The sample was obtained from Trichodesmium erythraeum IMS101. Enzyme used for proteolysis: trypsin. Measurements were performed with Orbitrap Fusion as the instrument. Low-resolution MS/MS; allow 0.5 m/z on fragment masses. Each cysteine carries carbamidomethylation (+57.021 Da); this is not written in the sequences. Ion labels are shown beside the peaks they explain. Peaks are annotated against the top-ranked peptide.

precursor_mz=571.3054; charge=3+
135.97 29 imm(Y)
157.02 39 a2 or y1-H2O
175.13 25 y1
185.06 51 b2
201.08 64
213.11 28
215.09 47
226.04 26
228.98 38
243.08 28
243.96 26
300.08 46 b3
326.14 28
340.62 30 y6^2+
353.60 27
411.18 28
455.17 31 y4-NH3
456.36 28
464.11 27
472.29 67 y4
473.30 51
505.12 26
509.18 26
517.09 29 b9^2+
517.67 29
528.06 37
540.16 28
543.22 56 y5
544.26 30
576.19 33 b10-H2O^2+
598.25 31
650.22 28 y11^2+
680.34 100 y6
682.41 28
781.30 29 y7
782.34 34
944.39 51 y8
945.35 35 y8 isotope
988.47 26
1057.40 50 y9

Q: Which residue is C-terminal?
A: Arginine (R).

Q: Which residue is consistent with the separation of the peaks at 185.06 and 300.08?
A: The separation is 115.02, consistent with aspartate (D) at residue mass 115.03.

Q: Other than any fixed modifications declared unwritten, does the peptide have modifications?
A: No, nothing to report.

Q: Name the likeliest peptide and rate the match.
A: SPDIIEIYTHAPSLR
Chance of being right: 0.99

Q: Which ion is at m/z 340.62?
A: At m/z 340.62: y6^2+, corresponding to the last 6 residues (HAPSLR), charge 2+.

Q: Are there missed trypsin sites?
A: Zero missed sites.

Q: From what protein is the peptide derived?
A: Serine/threonine protein kinase (Tery_1668, Q114Y5), residues 293 to 307.

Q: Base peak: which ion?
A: mz=680.34; ion=y6; description=the last 6 residues (HAPSLR), charge 1+